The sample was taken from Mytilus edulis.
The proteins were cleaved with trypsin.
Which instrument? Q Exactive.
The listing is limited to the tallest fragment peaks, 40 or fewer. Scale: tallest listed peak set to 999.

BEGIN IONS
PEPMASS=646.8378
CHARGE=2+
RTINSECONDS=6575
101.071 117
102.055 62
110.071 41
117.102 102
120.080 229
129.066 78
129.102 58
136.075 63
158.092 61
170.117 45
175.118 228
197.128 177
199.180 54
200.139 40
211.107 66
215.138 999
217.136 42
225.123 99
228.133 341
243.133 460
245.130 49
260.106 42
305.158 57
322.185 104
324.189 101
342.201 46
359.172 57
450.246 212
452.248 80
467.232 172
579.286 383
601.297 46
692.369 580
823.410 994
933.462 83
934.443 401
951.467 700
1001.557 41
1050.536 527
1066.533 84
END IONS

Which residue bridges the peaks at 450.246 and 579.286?
Between the peaks lies a gap of 129.040, matching glutamate (E), for which the residue mass is 129.043.

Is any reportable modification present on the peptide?
No reportable modification.

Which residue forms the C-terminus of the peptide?
R = arginine.

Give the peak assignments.
  175.118 y1 +R
  322.185 y2 +F
  450.246 y3 +Q
  579.286 y4 +E
  692.369 y5 +I
  823.410 y6 +M
  951.467 y7 +Q
  1050.536 y8 +V
  243.133 b2 +EI
  342.201 b3 +V
  601.297 b5 +QM
  158.092 y1-NH3
  305.158 y2-NH3
  933.462 y7-H2O
  934.443 y7-NH3
  467.232 y7-H2O²⁺
  225.123 b2-H2O
  324.189 b3-H2O
  452.248 b4-H2O
  102.055 a1
  215.138 a2
  200.139 int. VQ-CO
  217.136 int. MI-CO
  228.133 int. VQ
  245.130 int. MI
  260.106 int. QM
  359.172 int. VQM
  101.071 imm(Q)
  120.080 imm(F)

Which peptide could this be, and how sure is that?
EIVQMIEQFR
Estimated probability: 0.99

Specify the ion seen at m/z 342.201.
m/z 342.201 is assigned as b3, that is, the first 3 residues (EIV), charge 1+.

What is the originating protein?
LRPPRC (MEDL_48051, A0A8S3TNW7), residues 625 to 634 (shared; other genes: 2).